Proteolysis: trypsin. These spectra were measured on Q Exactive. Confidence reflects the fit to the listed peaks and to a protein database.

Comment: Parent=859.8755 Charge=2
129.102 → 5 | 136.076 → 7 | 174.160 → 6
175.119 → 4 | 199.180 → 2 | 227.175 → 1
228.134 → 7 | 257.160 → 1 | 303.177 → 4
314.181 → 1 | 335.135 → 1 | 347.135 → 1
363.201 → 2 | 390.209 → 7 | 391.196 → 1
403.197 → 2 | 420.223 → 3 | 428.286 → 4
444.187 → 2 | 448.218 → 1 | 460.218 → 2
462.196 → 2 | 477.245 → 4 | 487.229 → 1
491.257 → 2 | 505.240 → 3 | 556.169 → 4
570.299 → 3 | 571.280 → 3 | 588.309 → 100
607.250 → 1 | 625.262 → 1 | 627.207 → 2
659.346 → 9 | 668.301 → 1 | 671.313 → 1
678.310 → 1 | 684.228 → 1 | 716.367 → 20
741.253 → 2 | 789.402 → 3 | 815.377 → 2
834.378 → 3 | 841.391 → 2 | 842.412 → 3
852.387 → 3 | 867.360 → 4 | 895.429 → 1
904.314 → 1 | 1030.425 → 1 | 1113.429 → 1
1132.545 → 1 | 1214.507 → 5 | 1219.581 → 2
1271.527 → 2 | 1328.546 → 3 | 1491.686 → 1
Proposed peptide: GGLYGGPSYC[Trioxidation]GAPTSQR
Estimated confidence: 90%
Alternatives: -
Mods: trioxidation on C10 | Monoisotopic mass: 1717.7366 Da | Bond coverage: 13 of 16 | Precursor neutral mass: 1717.736 Da
What each peak is: 136.076: immonium Y; 175.119: y1+; 228.134: b3+; 303.177: y2+; 363.201: a4+; 390.209: y3+; 391.196: b4+; 420.223: a5+; 448.218: b5+; 477.245: a6+; 487.229: b6-H2O+; 491.257: y4+; 505.240: b6+; 556.169: int. PSYC[Trioxidation]G; 570.299: y5-H2O+; 571.280: y5-NH3+; 588.309: y5+; 627.207: int. PSYC[Trioxidation]GA; 659.346: y6+; 671.313: b8-H2O+; 716.367: y7+; 834.378: b9-H2O+; 852.387: b9+; 867.360: y8+; 1030.425: y9+; 1113.429: b12-H2O+; 1214.507: y11+; 1271.527: y12+; 1328.546: y13+